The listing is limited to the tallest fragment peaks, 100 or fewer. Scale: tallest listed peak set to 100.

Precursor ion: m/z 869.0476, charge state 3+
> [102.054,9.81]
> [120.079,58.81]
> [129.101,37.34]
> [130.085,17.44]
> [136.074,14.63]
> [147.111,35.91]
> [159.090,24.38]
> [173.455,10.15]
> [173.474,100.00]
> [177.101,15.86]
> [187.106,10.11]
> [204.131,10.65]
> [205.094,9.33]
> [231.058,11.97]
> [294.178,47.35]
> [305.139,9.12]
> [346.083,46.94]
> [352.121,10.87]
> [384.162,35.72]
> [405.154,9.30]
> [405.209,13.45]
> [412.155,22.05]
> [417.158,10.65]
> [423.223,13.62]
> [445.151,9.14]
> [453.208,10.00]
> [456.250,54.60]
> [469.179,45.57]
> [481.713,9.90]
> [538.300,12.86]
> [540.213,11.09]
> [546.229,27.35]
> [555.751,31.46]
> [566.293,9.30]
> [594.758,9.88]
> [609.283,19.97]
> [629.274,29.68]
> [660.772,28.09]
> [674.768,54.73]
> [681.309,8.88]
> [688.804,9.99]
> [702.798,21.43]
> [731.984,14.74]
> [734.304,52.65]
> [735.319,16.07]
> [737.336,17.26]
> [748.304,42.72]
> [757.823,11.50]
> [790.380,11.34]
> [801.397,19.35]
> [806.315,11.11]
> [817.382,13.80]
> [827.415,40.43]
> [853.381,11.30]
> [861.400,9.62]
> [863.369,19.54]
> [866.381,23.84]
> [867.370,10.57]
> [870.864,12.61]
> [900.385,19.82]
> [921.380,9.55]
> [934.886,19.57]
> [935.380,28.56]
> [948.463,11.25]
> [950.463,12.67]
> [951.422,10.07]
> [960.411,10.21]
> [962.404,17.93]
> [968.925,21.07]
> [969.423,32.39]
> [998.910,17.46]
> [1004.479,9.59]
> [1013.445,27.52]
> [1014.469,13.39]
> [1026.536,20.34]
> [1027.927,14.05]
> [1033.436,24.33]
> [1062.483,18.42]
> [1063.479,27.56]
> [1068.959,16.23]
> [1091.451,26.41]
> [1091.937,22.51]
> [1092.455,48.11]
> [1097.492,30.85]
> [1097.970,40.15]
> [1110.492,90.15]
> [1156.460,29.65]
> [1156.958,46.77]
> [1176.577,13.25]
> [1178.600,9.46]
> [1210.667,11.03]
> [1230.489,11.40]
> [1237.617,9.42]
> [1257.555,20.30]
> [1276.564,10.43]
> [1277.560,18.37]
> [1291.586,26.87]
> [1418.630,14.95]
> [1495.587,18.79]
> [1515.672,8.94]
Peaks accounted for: 102.054 immonium E, 120.079 immonium F, 129.101 y(1)-H2O, 130.085 y(1)-NH3, 147.111 y(1), 159.090 immonium W, 294.178 y(2), 305.139 y(5)(2+), 384.162 a(4), 405.154 internal PC(cam)F, 405.209 y(3)-H2O, 412.155 b(4), 423.223 y(3), 469.179 b(5), 481.713 b(9)(2+), 540.213 b(6), 546.229 b(10)(2+), 555.751 y(9)(2+), 594.758 b(11)(2+), 609.283 y(5), 674.768 b(12)(2+), 737.336 y(6), 748.304 b(13)(2+), 757.823 y(12)(2+), 806.315 b(8), 863.369 precursor-NH3(3+), 866.381 y(7), 900.385 y(14)(2+), 934.886 b(16)(2+), 935.380 b(16)(2+) isotope, 960.411 y(15)-NH3(2+), 962.404 b(9), 968.925 y(15)(2+), 969.423 y(15)(2+) isotope, 998.910 b(17)(2+), 1013.445 y(8), 1033.436 y(16)(2+), 1068.959 y(17)(2+), 1091.451 b(10), 1091.937 b(19)(2+), 1110.492 y(9), 1156.460 b(20)(2+), 1156.958 b(20)(2+) isotope, 1257.555 y(10), 1495.587 b(13)
Top hit: (pyro)-QGGWGAEHREPC(cam)FPFEQGEEFK [almost certain]
Mods: cyclisation to pyroglutamate on the N-terminus and carbamidomethylation on C12 | Theoretical neutral mass: 2604.1128 Da | Mass error: +3.1 ppm | Intensity explained: 52% | Cleavages seen: 17 of 21 | Residues whose order the peaks leave open: Q1-W4, G18-E19

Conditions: The sample was obtained from Labeo rohita. The proteins underwent trypsin digestion. Acquired on Orbitrap Fusion with HCD.